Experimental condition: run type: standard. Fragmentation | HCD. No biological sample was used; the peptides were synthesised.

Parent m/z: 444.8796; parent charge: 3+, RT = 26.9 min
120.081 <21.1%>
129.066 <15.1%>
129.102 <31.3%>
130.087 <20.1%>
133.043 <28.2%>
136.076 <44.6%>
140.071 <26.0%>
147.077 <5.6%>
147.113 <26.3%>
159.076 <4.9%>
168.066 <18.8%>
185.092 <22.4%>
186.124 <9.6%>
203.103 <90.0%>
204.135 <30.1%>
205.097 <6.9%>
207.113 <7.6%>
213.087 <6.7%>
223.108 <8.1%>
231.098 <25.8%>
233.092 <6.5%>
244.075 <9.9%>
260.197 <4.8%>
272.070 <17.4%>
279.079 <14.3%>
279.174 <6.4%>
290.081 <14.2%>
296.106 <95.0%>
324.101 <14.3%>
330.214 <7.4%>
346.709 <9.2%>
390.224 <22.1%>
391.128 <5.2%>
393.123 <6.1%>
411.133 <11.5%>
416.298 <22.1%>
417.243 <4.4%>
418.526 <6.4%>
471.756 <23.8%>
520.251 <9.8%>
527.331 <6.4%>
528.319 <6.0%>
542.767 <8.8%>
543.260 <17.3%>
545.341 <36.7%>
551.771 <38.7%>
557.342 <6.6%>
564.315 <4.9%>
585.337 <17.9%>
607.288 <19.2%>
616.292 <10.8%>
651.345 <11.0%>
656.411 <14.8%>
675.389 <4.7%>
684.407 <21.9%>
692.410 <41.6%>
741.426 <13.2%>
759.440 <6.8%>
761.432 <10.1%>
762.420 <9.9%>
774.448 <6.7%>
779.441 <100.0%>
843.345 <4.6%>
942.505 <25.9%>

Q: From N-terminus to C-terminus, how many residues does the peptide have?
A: Residue count: 10.

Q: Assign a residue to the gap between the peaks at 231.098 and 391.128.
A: gap=160.030; residue=cysteine (C) with carbamidomethylation; residue mass=160.031

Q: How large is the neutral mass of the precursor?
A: 1331.617 Da, obtained as 3 × (m/z − 1.00728).

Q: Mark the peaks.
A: 147.113: y1+, 260.197: y2+, 416.298: y3+, 545.341: y4+, 692.410: y5+, 346.709: y5++, 779.441: y6+, 390.224: y6++, 942.505: y7+, 471.756: y7++, 551.771: y8++, 616.292: y9++, 231.098: b2+, 391.128: b3+, 129.102: y1-H2O+, 130.087: y1-NH3+, 527.331: y4-H2O+, 528.319: y4-NH3+, 675.389: y5-NH3+, 761.432: y6-H2O+, 762.420: y6-NH3+, 542.767: y8-H2O++, 543.260: y8-NH3++, 607.288: y9-H2O++, 213.087: b2-H2O+, 203.103: a2+, 272.070: internal-EC(cam)-H2O, 290.081: internal-EC(cam), 296.106: internal-C(cam)Y-CO, 324.101: internal-C(cam)Y, 393.123: internal-C(cam)YS-H2O, 411.133: internal-C(cam)YS, 520.251: internal-SFER, 120.081: imm F, 133.043: imm C(cam), 136.076: imm Y

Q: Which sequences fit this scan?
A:
#1 TEC(cam)YSFERIK (very strong)

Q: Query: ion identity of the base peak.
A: The identity of the m/z 779.441 peak is y6+: the last 6 residues (SFERIK), charge 1+.